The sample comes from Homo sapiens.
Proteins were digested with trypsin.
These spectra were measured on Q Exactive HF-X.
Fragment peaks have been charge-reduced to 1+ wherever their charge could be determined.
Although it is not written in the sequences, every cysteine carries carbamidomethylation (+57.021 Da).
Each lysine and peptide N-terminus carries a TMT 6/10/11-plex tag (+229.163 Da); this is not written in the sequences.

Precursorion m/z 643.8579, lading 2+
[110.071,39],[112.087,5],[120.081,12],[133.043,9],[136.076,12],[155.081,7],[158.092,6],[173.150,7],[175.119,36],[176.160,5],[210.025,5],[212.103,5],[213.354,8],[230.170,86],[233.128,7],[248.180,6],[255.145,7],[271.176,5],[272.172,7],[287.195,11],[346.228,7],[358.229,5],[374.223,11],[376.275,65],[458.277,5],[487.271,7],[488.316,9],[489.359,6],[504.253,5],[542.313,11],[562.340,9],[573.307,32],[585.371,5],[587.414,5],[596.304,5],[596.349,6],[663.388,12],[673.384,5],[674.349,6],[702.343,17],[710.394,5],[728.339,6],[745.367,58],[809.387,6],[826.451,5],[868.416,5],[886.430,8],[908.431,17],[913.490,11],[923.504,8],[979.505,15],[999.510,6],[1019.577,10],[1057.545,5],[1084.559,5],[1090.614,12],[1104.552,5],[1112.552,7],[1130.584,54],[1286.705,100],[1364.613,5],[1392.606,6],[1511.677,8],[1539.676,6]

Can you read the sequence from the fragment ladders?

The precursor is at m/z 643.8579, its charge is 2+, and its neutral mass is 1285.701 Da.

With water plus a proton (19.018) as the starting point, the y ladder from the C-terminus reads:
y1 175.119: +156.101 = R
y 488.316: +313.197 = a gap, not read here
y 585.371: +97.055 = P
y 913.490: +328.119 = a gap, not read here
From the last y ion to the whole peptide (MH+): 373.22 = a mass that would fit G + S, after taking off the terminal +229.16

b ions read from the N-terminal end; the starting point is a proton (1.007):
b1 287.195: +286.188 = G with the terminal +229.16
b2 374.223: +87.028 = S
b4 542.313: +168.090 = a mass that would fit A + P
b5 702.343: +160.030 = C(+57.02)
b7 886.430: +184.087 = a mass that would fit P + S
b8 999.510: +113.080 = L/I
(MH+ - H2O) less the final b ion: 269.19 = a mass that would fit L/I + R

Given the precursor mass, the b ion at 886.430 and the y ion at 488.316 break bonds that are 87.03 apart: S
Given the precursor mass, the b ion at 999.510 and the y ion at 175.119 break bonds that are 113.09 apart: L/I

Combined: GS[168.090]CPSLLR. These steps give only the mass of each gap. Read L as L or I.

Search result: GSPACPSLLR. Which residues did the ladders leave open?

168.090: PA, 168.090 by calculation
Peptide mass: 1285.702 Da (calculated).

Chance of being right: 0.99
Annotation: {"imm R-NH3": 112.087, "imm C(cam)": 133.043, "y1-NH3": 158.092, "y1": 175.119, "intact tag": 230.170, "y2-NH3": 271.176, "b1": 287.195, "a2": 346.228, "b2": 374.223, "y4": 488.316, "b4": 542.313, "y5": 585.371, "a5": 674.349, "b5": 702.343, "b7-H2O": 868.416, "b7": 886.430, "y8": 913.490, "b8": 999.510, "p": 1286.705}